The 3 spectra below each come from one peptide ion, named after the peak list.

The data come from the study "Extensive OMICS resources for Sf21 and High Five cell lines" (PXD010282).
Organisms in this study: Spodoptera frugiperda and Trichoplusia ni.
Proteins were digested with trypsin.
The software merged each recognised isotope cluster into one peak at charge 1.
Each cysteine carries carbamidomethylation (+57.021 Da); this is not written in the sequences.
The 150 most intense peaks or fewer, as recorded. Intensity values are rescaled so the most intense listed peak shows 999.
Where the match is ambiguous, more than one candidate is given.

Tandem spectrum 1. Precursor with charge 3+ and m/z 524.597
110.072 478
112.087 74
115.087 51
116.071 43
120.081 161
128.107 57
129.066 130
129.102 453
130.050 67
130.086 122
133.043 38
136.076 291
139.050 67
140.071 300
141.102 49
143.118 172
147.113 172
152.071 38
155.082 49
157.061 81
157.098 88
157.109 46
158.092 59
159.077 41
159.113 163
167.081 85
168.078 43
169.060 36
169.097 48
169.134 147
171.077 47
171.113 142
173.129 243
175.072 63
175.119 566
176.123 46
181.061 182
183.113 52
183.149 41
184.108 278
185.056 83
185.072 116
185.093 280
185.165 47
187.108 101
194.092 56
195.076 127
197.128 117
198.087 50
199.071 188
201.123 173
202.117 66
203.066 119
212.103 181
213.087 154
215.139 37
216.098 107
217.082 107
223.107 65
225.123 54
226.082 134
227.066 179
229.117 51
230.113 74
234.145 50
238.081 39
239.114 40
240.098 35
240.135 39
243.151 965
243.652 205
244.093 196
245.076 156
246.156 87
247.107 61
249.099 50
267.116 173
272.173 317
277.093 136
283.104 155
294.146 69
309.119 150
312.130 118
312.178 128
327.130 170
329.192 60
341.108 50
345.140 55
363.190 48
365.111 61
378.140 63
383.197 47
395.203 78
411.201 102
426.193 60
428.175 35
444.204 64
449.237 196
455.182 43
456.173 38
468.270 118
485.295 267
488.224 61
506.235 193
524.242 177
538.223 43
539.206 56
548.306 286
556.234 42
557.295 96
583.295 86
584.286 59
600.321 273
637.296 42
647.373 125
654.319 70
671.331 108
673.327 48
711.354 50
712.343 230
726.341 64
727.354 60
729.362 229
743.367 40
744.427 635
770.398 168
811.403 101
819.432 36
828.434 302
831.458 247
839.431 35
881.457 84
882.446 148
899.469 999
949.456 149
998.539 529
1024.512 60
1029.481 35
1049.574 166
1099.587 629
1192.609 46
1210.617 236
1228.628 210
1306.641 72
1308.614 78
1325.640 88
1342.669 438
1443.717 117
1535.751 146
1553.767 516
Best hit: QTNETVAVEN(deam)GRPR, 0.99
Modified residues: deamidation on N10
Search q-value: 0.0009
Peak identities: 175.119 y1; 272.173 y2; 485.295 y4; 243.151 y4^2; 600.321 y5; 729.362 y6; 828.434 y7; 899.469 y8; 998.539 y9; 1099.587 y10; 1228.628 y11; 1342.669 y12; 1443.717 y13; 230.113 b2; 157.109 y1-H2O; 158.092 y1-NH3; 468.270 y4-NH3; 583.295 y5-NH3; 711.354 y6-H2O; 712.343 y6-NH3; 811.403 y7-NH3; 881.457 y8-H2O; 882.446 y8-NH3; 1210.617 y11-H2O; 1325.640 y12-NH3; 212.103 b2-H2O; 213.087 b2-NH3; 327.130 b3-NH3; 456.173 b4-NH3; 556.234 b5-H2O; 726.341 b7-H2O; 202.117 a2; 143.118 int. VA-CO; 171.113 int. VA; 173.129 int. TV-CO; 183.113 int. TV-H2O; 198.087 int. TN-H2O; 201.123 int. TV; 216.098 int. TN; 217.082 int. EN(deam)-CO; 226.082 int. NE-H2O; 227.066 int. EN(deam)-H2O; 229.117 int. VE; 244.093 int. NE; 245.076 int. EN(deam); 345.140 int. TNE; 112.087 immonium R-NH3; 176.123 y1+i; 243.652 y4^2+i

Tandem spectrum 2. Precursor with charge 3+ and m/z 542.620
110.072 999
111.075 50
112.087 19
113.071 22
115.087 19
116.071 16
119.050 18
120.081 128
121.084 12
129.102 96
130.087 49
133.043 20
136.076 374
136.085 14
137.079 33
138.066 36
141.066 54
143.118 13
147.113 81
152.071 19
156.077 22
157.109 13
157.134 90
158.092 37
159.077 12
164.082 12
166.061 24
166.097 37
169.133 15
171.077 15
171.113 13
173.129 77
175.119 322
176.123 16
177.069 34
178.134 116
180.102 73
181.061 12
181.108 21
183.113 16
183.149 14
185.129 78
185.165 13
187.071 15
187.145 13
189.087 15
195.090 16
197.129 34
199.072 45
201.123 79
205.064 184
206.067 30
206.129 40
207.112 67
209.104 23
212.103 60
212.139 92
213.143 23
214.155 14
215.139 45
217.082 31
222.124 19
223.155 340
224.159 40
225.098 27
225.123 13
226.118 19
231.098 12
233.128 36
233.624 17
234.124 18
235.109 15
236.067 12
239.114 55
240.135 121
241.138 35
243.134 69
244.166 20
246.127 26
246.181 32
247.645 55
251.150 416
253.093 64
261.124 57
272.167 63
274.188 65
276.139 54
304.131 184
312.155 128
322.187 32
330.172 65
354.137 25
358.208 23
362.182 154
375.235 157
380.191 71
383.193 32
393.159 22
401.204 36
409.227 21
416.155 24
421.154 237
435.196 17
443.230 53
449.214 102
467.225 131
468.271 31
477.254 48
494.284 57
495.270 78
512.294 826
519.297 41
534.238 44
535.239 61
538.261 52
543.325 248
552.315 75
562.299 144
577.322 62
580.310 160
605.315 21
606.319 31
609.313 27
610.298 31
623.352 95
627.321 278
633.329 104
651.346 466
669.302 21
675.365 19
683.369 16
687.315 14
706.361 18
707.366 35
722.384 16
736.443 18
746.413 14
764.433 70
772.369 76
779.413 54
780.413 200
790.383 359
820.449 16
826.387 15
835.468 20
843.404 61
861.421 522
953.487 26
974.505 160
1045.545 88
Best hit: HLESLAIAYDHTVR at M+1, 0.99
Modified residues: none
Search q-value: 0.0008
Peak identities: 175.119 y1; 274.188 y2; 375.235 y3; 512.294 y4; 627.321 y5; 790.383 y6; 861.421 y7; 974.505 y8; 1045.545 y9; 251.150 b2; 380.191 b3; 467.225 b4; 580.310 b5; 651.346 b6; 764.433 b7; 835.468 b8; 157.109 y1-H2O; 158.092 y1-NH3; 358.208 y3-NH3; 494.284 y4-H2O; 495.270 y4-NH3; 247.645 y4-H2O^2; 609.313 y5-H2O; 610.298 y5-NH3; 772.369 y6-H2O; 843.404 y7-H2O; 362.182 b3-H2O; 449.214 b4-H2O; 562.299 b5-H2O; 633.329 b6-H2O; 746.413 b7-H2O; 223.155 a2; 552.315 a5; 623.352 a6; 157.134 int. LA-CO; 173.129 int. SL-CO; 183.113 int. SL-H2O; 185.129 int. LA; 189.087 int. ES-CO; 199.072 int. ES-H2O; 201.123 int. SL; 207.112 int. AY-CO; 215.139 int. LE-CO; 217.082 int. ES; 225.098 int. DH-CO; 225.123 int. LE-H2O; 235.109 int. AY; 239.114 int. HT; 243.134 int. LE; 253.093 int. DH; 401.204 int. ESLA; 416.155 int. YDH; 110.072 immonium H; 112.087 immonium R-NH3; 136.076 immonium Y; 111.075 immonium H+i; 137.079 immonium Y+i; 176.123 y1+i; 224.159 a2+i

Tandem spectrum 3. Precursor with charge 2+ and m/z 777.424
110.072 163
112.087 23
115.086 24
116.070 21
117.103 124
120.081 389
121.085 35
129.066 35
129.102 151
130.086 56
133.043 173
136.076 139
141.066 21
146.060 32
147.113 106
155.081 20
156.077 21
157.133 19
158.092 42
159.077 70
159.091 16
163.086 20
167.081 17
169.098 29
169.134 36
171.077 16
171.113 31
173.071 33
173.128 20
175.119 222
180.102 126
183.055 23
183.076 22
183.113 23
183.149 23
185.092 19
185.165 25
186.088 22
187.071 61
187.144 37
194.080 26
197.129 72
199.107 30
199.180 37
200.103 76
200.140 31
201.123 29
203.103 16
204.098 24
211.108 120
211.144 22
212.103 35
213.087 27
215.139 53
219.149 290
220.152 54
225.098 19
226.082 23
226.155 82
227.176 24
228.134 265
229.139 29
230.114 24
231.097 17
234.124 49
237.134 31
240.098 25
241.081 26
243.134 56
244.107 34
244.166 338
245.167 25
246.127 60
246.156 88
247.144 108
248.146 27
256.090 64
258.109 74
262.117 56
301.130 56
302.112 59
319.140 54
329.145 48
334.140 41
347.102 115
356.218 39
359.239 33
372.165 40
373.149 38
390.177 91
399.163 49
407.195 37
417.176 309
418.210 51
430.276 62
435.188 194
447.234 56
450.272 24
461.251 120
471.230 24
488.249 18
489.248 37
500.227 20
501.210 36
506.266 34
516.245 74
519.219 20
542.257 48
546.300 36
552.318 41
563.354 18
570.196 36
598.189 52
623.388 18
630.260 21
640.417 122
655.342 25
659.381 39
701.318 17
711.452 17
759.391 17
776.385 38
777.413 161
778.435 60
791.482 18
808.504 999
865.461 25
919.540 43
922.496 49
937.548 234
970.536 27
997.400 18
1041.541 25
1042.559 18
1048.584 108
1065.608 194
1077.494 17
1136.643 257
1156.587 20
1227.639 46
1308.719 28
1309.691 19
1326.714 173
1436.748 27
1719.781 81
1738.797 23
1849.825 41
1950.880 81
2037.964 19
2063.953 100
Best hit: VQW(kyn)AQEPAPIAIAR, 0.90
Modified residues: oxidation to kynurenine on W3
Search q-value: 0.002
Peak identities: 175.119 y1; 246.156 y2; 359.239 y3; 430.276 y4; 640.417 y6; 711.452 y7; 808.504 y8; 937.548 y9; 1065.608 y10; 1136.643 y11; 1326.714 y12; 228.134 b2; 418.210 b3; 489.248 b4; 158.092 y1-NH3; 623.388 y6-NH3; 791.482 y8-NH3; 919.540 y9-H2O; 1048.584 y10-NH3; 1309.691 y12-NH3; 655.342 y12-NH3^2; 211.108 b2-NH3; 471.230 b4-H2O; 200.140 a2; 461.251 a4; 329.145 int. AQE; 390.177 int. QW(kyn)A; 450.272 int. PAPIA; 519.219 int. W(kyn)AQE; 563.354 int. PAPIAI; 112.087 immonium R-NH3; 159.091 immonium W; 229.139 b2+i